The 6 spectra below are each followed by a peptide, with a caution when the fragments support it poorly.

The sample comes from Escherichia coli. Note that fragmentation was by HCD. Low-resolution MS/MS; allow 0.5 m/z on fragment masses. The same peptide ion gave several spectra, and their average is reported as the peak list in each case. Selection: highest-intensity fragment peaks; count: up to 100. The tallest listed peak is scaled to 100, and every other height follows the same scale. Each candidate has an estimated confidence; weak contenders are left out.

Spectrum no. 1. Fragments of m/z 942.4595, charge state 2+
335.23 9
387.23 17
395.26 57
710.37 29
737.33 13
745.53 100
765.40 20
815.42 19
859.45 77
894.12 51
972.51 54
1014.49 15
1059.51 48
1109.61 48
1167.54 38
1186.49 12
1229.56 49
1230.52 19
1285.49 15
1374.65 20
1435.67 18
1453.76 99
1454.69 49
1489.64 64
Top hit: PYGIDATGHIDYADL[+6.0201]EK [very likely, 90%]
Modifications: a heavy SILAC label on L15 | Calculated monoisotopic mass: 1882.9044 Da | Explained intensity: 69% | Cleavages seen: 7 of 16 | Residues whose order the peaks leave open: Y2-I4, D5-G8, D11-A13, L15-K17
Ion assignments: 395.26 -> y3, 745.53 -> b14^2+, 859.45 -> y7, 894.12 -> y16^2+, 972.51 -> y8, 1109.61 -> y9, 1285.49 -> b12-H2O, 1374.65 -> b13, 1435.67 -> y13-H2O, 1453.76 -> y13, 1454.69 -> y13 13C, 1489.64 -> b14

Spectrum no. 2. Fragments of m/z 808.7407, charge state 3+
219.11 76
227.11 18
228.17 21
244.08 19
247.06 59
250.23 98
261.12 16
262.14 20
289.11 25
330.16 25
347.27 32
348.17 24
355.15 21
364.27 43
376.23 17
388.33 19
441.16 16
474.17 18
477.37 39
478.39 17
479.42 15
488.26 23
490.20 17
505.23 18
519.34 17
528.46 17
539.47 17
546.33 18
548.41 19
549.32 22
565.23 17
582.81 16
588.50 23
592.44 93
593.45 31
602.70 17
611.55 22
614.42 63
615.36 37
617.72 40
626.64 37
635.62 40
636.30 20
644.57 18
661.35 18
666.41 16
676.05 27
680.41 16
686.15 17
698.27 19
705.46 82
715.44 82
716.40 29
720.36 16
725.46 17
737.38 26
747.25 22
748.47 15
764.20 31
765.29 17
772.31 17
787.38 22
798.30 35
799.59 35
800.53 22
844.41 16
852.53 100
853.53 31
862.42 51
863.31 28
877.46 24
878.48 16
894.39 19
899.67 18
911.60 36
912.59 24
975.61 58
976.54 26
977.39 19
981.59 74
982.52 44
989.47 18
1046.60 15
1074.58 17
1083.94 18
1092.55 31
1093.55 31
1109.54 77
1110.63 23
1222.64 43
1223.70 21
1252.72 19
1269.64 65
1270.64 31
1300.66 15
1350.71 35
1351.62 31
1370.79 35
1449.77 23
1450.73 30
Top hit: DALNNVHITDEQVLM[+15.9949]TPEQLK [near certain, 99%]
Modifications: oxidation on M15 | Calculated monoisotopic mass: 2423.2002 Da | Explained intensity: 22% | Cleavages seen: 10 of 20 | Residues whose order the peaks leave open: D1-V6, H7-I8, T9-D10, P17-E18, Q19-K21
Ion assignments: 388.33 -> y3, 614.42 -> y5, 666.41 -> y11^2+, 676.05 -> b12^2+, 715.44 -> y6, 716.40 -> y6 13C, 725.46 -> b13^2+, 862.42 -> y7, 863.31 -> y7 13C, 877.46 -> b8, 878.48 -> b8 13C, 899.67 -> y15^2+, 975.61 -> y8, 976.54 -> y8 13C, 1074.58 -> y9, 1093.55 -> b10, 1222.64 -> b11, 1223.70 -> b11 13C, 1350.71 -> b12, 1351.62 -> b12 13C, 1449.77 -> b13

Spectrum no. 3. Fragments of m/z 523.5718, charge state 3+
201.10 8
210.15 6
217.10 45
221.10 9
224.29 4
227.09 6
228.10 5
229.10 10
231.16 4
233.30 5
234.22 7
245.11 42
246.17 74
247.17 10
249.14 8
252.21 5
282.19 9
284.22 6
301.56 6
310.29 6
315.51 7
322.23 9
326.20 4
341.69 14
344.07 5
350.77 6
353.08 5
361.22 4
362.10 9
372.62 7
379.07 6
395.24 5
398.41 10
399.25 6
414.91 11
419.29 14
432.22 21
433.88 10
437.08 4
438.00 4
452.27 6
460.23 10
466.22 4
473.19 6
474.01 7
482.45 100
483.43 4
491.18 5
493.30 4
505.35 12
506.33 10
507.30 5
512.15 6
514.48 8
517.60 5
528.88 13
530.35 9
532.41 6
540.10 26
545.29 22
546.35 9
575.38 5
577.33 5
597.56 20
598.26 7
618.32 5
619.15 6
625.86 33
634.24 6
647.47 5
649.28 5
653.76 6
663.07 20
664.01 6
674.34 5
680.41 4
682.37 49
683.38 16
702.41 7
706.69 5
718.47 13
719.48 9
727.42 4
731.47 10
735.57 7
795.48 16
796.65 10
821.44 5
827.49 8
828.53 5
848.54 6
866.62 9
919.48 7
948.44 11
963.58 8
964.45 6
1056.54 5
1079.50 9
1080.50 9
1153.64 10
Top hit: N[+0.9840]EMDDPALHIADAR [near certain, 99%]
Modifications: deamidation on N1 | Calculated monoisotopic mass: 1567.6937 Da | Explained intensity: 52% | Cleavages seen: 12 of 13 | Residues whose order the peaks leave open: A13-R14
Ion assignments: 217.10 -> a2, 227.09 -> b2-H2O, 229.10 -> y2-NH3, 245.11 -> b2, 246.17 -> y2, 341.69 -> y6^2+, 361.22 -> y3, 398.41 -> y7^2+, 432.22 -> y4, 433.88 -> y8^2+, 482.45 -> y9^2+, 491.18 -> b4, 540.10 -> y10^2+, 545.29 -> y5, 546.35 -> y5 13C, 597.56 -> y11^2+, 663.07 -> y12^2+, 682.37 -> y6, 683.38 -> y6 13C, 718.47 -> y13-H2O^2+, 727.42 -> y13^2+, 795.48 -> y7, 796.65 -> y7 13C, 866.62 -> y8, 963.58 -> y9, 964.45 -> y9 13C

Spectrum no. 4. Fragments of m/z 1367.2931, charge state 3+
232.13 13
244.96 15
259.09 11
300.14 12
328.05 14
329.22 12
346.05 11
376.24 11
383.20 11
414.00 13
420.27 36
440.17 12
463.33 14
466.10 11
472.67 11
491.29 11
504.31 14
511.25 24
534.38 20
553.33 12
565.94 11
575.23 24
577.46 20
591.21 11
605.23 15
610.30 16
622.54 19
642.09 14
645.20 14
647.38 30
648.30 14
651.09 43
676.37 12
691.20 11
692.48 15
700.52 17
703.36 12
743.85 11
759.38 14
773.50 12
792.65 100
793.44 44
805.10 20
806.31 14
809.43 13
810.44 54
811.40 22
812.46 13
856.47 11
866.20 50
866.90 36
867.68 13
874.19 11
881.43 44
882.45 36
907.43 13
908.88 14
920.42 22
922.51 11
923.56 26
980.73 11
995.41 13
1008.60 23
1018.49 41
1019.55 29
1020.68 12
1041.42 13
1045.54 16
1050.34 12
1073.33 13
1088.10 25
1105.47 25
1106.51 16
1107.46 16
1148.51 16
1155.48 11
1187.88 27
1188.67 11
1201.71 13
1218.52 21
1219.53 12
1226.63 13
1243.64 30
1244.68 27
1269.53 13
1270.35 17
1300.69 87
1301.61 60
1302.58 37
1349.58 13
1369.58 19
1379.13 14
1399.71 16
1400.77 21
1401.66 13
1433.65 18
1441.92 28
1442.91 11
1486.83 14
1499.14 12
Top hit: APMM[+15.9949]QTEDGQIEESYSISAGLDFPSVGPQHAYLNSTGR [very likely, 90%] or APM[+15.9949]MQTEDGQIEESYSISAGLDFPSVGPQHAYLNSTGR [long shot, 10%]
The fragments leave the site open.
Modifications: oxidation on M4 | Calculated monoisotopic mass: 4098.8575 Da | Explained intensity: 47% | Cleavages seen: 21 of 37 | Residues whose order the peaks leave open: A1-M3, M4-Q5, E7-D8, G9-Q10, E12-Y15, S16-A19, G20-L21, F23-P24, P28-Q29, S35-T36, G37-R38
Ion assignments (top candidate): 232.13 -> y2, 300.14 -> b3, 420.27 -> y4, 534.38 -> y5, 575.23 -> b5, 622.54 -> y11^2+, 647.38 -> y6, 648.30 -> y6 13C, 651.09 -> y12^2+, 676.37 -> b6, 700.52 -> y13^2+, 810.44 -> y7, 811.40 -> y7 13C, 866.20 -> y16^2+, 881.43 -> y8, 920.42 -> b8, 923.56 -> y17^2+, 1008.60 -> y19^2+, 1018.49 -> y9, 1019.55 -> y9 13C, 1105.47 -> b10, 1106.51 -> b10 13C, 1187.88 -> y23^2+, 1218.52 -> b11, 1219.53 -> b11 13C, 1226.63 -> y11-NH3, 1243.64 -> y11, 1244.68 -> y11 13C, 1300.69 -> y12, 1301.61 -> y12 13C, 1399.71 -> y13, 1400.77 -> b26^2+, 1441.92 -> y27^2+, 1486.83 -> y14

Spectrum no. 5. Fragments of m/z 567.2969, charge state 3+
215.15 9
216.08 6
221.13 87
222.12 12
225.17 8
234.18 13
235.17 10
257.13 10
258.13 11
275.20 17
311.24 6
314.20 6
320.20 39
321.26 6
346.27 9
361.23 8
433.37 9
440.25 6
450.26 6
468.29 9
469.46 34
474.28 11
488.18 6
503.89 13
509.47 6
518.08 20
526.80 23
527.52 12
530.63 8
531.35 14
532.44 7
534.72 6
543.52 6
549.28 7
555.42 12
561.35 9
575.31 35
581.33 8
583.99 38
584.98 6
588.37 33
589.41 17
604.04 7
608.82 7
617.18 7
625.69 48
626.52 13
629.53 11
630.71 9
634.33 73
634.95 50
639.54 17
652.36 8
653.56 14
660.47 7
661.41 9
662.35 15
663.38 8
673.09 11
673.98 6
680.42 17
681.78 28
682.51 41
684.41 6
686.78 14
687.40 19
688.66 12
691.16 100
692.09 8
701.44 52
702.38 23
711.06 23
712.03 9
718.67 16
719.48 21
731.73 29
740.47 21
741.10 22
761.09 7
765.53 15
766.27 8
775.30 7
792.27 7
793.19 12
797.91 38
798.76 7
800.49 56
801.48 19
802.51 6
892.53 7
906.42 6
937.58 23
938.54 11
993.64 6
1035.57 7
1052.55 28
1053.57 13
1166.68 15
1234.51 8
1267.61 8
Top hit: GYVLTNNHVIN[+0.9840]QAQK [likely, 65%] or GYVLTNN[+0.9840]HVINQAQK [long shot, 35%]
The fragments leave the site open.
Ion assignments (top candidate): 221.13 -> b2, 257.13 -> y2-H2O, 258.13 -> y2-NH3, 275.20 -> y2, 320.20 -> b3, 346.27 -> y3, 433.37 -> b4, 450.26 -> b8^2+, 469.46 -> y8^2+, 474.28 -> y4, 526.80 -> y9^2+, 561.35 -> precursor-H2O^3+, 583.99 -> y10^2+, 634.33 -> y11^2+, 684.41 -> y6-H2O, 691.16 -> y12^2+, 740.47 -> y13^2+, 1035.57 -> y9-NH3, 1052.55 -> y9, 1053.57 -> y9 13C, 1166.68 -> y10, 1267.61 -> y11

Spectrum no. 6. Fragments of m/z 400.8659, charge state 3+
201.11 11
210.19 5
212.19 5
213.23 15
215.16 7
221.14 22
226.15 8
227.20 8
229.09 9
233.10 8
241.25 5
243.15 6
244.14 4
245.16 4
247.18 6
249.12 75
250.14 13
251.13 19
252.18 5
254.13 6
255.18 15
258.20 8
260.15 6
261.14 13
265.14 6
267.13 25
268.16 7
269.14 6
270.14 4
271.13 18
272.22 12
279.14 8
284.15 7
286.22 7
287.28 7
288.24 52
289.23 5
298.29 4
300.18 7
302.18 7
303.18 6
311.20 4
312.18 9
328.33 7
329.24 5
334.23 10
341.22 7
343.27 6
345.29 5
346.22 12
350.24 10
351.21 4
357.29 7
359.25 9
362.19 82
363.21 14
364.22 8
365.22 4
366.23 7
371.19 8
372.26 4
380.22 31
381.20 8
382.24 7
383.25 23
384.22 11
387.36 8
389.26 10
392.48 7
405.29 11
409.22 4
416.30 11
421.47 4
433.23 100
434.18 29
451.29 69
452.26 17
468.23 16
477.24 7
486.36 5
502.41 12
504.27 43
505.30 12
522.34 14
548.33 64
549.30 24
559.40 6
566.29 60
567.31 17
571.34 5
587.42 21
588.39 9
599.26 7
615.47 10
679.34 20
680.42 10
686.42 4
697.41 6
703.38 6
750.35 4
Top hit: E[-18.0106]HLAAMDYLR [near certain, 99%]
Modifications: cyclisation to pyroglutamate on E1 | Calculated monoisotopic mass: 1199.5757 Da | Explained intensity: 48% | Cleavages seen: 7 of 9 | Residues whose order the peaks leave open: E1-H2, L9-R10
Ion assignments: 221.14 -> a2, 226.15 -> y3^2+, 249.12 -> b2, 288.24 -> y2, 334.23 -> a3, 362.19 -> b3, 363.21 -> b3 13C, 433.23 -> b4, 434.18 -> b4 13C, 451.29 -> y3, 452.26 -> y3 13C, 504.27 -> b5, 505.30 -> b5 13C, 548.33 -> y4-H2O, 566.29 -> y4, 567.31 -> y4 13C, 697.41 -> y5, 750.35 -> b7